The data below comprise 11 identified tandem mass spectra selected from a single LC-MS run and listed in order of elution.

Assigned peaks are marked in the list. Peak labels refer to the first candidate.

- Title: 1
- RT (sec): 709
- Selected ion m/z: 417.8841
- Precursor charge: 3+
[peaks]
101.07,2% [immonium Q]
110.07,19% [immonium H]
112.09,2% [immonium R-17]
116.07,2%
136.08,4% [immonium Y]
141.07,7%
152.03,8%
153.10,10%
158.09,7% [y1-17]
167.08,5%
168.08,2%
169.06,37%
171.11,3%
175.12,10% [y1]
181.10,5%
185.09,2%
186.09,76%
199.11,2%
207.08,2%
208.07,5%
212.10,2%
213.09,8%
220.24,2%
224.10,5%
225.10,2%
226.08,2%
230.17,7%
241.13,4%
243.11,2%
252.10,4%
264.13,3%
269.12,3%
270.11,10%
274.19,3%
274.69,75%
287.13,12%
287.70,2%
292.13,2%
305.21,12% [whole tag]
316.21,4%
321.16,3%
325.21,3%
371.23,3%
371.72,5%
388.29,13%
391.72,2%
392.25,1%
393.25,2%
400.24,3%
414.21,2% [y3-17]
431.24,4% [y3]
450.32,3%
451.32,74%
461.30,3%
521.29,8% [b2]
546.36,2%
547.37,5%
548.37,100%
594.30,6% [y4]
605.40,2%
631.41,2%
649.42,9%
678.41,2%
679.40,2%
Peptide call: (+304.21)-TDHYQQR
Match probability: 90%
Precursor mass error: -1.9 ppm
Share of listed intensity explained: 12%
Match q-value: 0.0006
Observed mass: 1250.630 Da

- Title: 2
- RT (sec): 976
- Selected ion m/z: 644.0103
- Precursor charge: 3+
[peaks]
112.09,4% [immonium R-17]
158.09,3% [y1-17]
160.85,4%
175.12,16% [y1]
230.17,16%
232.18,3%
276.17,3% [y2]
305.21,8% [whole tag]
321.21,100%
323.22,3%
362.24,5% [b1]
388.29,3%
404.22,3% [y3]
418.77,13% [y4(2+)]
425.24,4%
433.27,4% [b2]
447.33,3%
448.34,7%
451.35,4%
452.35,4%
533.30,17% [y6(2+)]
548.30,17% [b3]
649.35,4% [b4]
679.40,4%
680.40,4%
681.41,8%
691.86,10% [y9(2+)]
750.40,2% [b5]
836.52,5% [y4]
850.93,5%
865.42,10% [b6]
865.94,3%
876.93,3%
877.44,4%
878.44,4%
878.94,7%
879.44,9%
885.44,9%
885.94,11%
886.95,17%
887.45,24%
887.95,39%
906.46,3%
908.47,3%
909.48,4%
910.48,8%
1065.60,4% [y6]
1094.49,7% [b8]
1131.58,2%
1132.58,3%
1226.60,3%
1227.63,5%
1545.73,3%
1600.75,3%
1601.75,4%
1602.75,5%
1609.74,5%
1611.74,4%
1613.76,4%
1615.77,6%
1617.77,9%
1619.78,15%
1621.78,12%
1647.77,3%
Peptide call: (+304.21)-GADTTDNDK(+304.21)QTR
Match probability: 99%
Precursor mass error: +2.2 ppm
Share of listed intensity explained: 25%
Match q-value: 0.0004
Observed mass: 1929.009 Da

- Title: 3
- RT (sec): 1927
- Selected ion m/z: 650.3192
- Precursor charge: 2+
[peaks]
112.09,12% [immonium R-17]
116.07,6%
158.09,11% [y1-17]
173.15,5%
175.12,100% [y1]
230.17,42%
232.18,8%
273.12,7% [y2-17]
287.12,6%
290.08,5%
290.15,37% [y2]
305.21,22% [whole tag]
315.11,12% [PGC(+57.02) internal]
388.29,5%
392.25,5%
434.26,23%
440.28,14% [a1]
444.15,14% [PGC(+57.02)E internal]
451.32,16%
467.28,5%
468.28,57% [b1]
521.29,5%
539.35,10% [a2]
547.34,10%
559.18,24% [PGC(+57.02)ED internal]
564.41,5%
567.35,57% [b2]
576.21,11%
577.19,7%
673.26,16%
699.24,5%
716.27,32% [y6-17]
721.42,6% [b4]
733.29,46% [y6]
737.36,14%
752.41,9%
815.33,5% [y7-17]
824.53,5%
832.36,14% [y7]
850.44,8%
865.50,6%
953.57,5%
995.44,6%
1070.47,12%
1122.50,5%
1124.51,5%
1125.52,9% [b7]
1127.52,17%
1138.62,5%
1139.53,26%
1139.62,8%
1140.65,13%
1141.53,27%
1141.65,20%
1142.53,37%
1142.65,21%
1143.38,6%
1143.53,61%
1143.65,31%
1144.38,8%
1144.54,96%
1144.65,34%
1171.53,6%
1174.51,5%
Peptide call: (+304.21)-YVPGC(+57.02)EDR
Match probability: 99%
Precursor mass error: -0.9 ppm
Share of listed intensity explained: 42%
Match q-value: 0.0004
Observed mass: 1298.624 Da

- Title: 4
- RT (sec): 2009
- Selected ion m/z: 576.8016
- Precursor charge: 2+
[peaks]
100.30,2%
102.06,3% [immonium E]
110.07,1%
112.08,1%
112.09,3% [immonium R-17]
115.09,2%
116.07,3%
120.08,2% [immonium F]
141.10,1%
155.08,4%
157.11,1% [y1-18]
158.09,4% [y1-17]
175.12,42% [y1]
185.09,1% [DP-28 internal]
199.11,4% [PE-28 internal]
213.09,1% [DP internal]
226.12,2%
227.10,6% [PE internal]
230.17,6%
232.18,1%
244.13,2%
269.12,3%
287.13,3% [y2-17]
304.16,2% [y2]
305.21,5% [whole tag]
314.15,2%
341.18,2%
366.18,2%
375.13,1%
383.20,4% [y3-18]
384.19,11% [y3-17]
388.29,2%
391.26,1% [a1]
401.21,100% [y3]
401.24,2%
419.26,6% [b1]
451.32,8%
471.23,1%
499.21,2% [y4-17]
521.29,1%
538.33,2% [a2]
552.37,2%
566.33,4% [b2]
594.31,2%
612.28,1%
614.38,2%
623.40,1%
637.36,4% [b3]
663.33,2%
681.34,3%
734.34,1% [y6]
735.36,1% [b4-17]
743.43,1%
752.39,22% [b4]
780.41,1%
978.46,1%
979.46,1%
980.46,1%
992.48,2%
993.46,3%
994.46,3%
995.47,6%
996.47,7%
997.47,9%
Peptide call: (+304.21)-NFADPER
Match probability: 99%
Precursor mass error: -0.8 ppm
Share of listed intensity explained: 70%
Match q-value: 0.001
Observed mass: 1151.589 Da

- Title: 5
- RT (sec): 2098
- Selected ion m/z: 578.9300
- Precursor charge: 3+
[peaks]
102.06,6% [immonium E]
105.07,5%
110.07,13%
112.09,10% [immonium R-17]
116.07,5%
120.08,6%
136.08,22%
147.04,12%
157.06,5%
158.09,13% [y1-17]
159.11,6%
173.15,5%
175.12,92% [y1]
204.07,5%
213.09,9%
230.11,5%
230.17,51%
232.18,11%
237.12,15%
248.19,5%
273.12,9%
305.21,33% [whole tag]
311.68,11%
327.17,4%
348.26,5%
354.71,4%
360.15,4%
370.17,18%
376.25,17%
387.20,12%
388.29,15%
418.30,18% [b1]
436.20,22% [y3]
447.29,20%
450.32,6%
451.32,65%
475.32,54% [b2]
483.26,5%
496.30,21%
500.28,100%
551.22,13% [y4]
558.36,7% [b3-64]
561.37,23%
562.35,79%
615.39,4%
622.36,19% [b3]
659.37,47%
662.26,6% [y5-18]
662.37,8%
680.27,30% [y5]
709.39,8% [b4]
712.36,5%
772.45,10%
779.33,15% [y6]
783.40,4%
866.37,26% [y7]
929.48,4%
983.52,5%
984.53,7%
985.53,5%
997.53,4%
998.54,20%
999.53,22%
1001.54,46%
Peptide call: (+304.21)-LGM(+15.99)SC(+57.02)SVEDC(+57.02)TR
Match probability: 99%
Precursor mass error: -1.5 ppm
Share of listed intensity explained: 32%
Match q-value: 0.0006
Source protein: Probable calcium-binding protein CML27 (CML27, Q9LE22)
Observed mass: 1733.768 Da

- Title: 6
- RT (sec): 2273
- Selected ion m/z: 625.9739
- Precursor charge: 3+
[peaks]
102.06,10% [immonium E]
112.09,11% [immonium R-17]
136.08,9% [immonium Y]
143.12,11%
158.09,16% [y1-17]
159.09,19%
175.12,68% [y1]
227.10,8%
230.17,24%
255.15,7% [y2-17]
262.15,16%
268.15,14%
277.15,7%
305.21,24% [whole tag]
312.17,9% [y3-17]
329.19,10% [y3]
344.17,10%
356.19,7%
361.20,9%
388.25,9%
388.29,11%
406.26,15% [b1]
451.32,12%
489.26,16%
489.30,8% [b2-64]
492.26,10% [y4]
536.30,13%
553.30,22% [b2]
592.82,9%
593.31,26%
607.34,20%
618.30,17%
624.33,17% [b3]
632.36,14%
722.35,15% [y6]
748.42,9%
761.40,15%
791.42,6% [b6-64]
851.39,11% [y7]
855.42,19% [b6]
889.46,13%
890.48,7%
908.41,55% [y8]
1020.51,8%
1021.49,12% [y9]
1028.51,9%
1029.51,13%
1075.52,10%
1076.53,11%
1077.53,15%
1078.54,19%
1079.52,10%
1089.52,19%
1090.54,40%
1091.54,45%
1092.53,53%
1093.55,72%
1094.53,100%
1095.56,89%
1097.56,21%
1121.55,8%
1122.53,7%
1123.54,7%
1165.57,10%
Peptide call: (+304.21)-TM(+15.99)ASSGIGEETYGPR
Match probability: 99%
Precursor mass error: -0.3 ppm
Share of listed intensity explained: 29%
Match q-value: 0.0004
Observed mass: 1874.900 Da

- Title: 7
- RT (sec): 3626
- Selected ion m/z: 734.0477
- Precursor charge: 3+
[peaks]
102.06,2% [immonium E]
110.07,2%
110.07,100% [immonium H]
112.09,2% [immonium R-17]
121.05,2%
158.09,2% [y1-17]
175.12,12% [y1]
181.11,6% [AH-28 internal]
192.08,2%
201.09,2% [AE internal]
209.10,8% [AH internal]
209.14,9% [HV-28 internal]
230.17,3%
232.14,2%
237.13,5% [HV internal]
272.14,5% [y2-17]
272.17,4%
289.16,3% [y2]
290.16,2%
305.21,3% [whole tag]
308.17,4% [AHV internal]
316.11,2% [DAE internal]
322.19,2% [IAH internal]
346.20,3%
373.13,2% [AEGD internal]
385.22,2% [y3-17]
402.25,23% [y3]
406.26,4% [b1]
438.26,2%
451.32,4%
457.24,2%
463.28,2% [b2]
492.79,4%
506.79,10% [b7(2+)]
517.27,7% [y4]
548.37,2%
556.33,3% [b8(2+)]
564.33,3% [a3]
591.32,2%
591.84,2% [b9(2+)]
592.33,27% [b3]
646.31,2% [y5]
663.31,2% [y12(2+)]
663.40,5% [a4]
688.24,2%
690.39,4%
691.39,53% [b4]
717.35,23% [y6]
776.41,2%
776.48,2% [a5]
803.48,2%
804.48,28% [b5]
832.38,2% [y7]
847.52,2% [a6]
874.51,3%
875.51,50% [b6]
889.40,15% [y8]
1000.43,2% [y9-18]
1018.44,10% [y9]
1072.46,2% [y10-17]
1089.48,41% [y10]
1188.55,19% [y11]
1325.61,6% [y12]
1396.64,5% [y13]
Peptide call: (+304.21)-TGEVIAHVAEGDAEDINR
Match probability: 99%
Precursor mass error: +5.5 ppm
Share of listed intensity explained: 92%
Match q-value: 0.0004
Observed mass: 2199.121 Da

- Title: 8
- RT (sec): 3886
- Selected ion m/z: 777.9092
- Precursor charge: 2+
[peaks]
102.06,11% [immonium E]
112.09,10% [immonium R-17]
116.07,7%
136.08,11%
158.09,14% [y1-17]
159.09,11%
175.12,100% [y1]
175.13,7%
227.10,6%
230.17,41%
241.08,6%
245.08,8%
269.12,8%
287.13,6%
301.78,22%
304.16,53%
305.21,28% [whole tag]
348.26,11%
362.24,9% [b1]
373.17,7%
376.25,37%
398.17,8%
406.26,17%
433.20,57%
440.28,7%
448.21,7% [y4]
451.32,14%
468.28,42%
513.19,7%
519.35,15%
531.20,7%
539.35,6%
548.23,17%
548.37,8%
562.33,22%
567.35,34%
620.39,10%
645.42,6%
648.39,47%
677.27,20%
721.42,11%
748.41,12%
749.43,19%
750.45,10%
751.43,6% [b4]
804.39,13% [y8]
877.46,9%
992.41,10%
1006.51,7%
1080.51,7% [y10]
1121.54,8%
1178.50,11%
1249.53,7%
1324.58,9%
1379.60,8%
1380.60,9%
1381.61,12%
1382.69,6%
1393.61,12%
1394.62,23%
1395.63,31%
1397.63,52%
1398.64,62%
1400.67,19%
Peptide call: (+304.21)-GIFEGGLESADR
Match probability: 90%
Precursor mass error: +1.8 ppm
Share of listed intensity explained: 18%
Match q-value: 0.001
Observed mass: 1553.804 Da

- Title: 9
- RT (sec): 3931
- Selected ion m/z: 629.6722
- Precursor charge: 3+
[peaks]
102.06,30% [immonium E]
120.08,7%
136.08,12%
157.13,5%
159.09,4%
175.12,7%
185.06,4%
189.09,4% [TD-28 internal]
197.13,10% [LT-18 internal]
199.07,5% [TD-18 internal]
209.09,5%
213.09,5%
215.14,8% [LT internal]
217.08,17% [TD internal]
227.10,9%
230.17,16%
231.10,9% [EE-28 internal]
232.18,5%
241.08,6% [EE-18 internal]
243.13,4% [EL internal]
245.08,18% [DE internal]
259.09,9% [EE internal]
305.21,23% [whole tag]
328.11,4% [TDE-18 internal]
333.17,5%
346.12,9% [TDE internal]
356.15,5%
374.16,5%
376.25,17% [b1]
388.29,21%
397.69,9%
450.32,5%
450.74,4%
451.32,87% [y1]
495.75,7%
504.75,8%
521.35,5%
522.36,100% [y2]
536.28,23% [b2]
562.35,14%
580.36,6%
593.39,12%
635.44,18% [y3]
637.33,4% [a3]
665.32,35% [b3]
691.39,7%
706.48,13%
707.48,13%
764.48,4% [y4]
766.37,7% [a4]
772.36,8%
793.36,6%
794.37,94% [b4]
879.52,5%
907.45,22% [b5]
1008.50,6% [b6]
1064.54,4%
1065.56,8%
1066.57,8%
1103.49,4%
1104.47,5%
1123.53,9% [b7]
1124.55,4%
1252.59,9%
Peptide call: (+304.21)-AC(+57.02)EELTDELAK(+304.21)
Match probability: 99%
Precursor mass error: -0.2 ppm
Share of listed intensity explained: 68%
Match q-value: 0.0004
Observed mass: 1885.995 Da

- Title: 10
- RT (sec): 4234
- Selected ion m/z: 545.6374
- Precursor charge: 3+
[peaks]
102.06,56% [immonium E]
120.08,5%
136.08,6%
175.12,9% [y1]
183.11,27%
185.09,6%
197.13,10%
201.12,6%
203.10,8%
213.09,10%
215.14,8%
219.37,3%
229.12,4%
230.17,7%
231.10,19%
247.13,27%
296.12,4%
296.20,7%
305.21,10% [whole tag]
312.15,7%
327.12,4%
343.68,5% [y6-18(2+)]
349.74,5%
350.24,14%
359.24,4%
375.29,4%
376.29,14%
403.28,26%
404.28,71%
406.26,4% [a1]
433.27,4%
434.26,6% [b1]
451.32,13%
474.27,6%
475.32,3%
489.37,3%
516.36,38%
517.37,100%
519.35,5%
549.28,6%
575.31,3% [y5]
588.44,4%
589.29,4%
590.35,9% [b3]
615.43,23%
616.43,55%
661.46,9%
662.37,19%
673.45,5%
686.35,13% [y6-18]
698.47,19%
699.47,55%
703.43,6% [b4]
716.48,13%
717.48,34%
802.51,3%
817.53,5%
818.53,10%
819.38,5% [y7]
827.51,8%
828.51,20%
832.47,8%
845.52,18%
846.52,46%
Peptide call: (+304.21)-EVGLLDEASLER
Match probability: 90%
Precursor mass error: +3.4 ppm
Share of listed intensity explained: 13%
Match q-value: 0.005
Observed mass: 1633.890 Da

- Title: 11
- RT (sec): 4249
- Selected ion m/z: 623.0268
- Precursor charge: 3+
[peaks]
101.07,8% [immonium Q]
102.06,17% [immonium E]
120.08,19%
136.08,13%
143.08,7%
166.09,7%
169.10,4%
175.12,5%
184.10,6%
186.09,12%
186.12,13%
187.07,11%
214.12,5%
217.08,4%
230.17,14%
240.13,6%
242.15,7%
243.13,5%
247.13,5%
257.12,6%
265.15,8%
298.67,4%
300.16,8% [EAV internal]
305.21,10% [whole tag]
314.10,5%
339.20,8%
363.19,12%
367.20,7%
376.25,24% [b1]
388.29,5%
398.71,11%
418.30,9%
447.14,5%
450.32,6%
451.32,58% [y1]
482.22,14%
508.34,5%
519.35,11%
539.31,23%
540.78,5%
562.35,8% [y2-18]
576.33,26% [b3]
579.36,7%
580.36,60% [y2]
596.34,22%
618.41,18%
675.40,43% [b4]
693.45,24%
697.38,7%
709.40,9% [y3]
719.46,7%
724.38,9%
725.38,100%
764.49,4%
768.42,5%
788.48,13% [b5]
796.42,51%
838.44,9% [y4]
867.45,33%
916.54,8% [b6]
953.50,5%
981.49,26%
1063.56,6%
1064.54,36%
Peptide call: (+304.21)-AEAVIQIEEEK(+304.21)
Match probability: 99%
Precursor mass error: -0.5 ppm
Share of listed intensity explained: 32%
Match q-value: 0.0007
Observed mass: 1866.059 Da

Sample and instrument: Sampled organism(s): Arabidopsis thaliana. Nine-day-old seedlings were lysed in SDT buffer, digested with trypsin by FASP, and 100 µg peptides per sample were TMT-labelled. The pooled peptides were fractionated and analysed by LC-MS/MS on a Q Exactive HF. Experimental condition: material: seedlings; medium: MS solid medium. Peptides were produced with trypsin as the protease. The spectra come from Q Exactive HF, and fragmentation was by HCD.